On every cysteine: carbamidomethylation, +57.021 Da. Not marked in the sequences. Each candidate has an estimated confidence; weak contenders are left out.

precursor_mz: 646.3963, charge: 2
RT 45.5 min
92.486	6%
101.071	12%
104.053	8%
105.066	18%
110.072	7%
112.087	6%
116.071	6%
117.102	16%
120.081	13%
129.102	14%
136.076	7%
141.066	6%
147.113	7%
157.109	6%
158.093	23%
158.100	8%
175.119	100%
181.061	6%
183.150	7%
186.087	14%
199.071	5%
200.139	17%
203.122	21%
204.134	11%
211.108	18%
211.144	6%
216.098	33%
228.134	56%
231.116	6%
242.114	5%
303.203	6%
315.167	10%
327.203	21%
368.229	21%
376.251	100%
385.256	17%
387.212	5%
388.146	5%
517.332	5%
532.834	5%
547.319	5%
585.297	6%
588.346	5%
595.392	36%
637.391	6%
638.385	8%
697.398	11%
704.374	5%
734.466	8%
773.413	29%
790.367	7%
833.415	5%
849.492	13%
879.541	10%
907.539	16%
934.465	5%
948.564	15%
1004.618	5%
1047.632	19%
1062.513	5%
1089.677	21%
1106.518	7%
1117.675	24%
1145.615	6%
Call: VQVVDRPIPIR
Match confidence: 99%
Modifications: none; Theoretical neutral mass: 1290.7772 Da; Precursor error: +0.7 ppm; Intensity explained: 64%; Cleavages seen: 6 of 10; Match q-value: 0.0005; Measured neutral mass: 1290.778 Da
Marked peaks:
imm. Q	101.07
imm. R-NH3	112.09
y1-H2O	157.11
y1-NH3	158.09
y1	175.12
int(PI-CO)	183.15
a2	200.14
b2-NH3	211.11
int(PI)	211.14
b2	228.13
b3	327.20
y3-NH3	368.23
y6 2+	376.25
y3	385.26
y9 2+	532.83
y10-NH3 2+	588.35
y5	595.39
parent-H2O 2+	637.39
b6	697.40
y6-NH3	734.47
y7-NH3	849.49
a8	879.54
b8	907.54
y8-NH3	948.56
y9-NH3	1047.63
a10	1089.68
b10	1117.68

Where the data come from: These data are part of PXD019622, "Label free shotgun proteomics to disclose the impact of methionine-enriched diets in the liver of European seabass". Sampled organism(s): Dicentrarchus labrax. Proteins were subjected to digestion with trypsin. The instrument used was Q Exactive.